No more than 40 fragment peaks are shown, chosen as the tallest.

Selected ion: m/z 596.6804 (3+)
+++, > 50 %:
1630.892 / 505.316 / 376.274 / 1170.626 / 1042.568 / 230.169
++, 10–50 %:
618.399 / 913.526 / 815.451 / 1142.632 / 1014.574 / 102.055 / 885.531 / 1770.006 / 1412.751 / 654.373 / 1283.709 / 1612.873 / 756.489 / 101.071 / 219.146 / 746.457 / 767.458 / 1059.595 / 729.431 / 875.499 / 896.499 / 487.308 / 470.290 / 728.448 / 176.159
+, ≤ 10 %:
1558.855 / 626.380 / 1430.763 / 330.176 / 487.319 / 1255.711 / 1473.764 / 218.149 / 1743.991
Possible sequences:
* (tmt)-TRPSLEEQLEK(tmt) | 99%
PTMs: a TMT 6/10/11-plex tag on the N-terminus and a TMT 6/10/11-plex tag on K11 | Molecular formula: C72[13C]8H136N18[15N]2O25 | Intensity explained: 70% | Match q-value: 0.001 | Protein's organism: Nematostella vectensis | Measured neutral mass: 1787.019 Da
Assigned peaks:
376.274 → y1
505.316 → y2
618.399 → y3
746.457 → y4
875.499 → y5
487.319 → b2
913.526 → b6
1042.568 → b7
1170.626 → b8
1283.709 → b9
1412.751 → b10
487.308 → y2-H2O
728.448 → y4-H2O
729.431 → y4-NH3
470.290 → b2-NH3
654.373 → b4-NH3
767.458 → b5-NH3
896.499 → b6-NH3
885.531 → a6
1014.574 → a7
1142.632 → a8
1255.711 → a9
101.071 → imm(Q)
102.055 → imm(E)
230.169 → whole tag

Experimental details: Sample: Nematostella vectensis. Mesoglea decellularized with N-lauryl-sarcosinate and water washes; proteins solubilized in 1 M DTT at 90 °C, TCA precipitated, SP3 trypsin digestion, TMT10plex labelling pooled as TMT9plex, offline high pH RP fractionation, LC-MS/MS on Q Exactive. Protein cleavage by trypsin. The mass spectrometer used for acquisition was Q Exactive.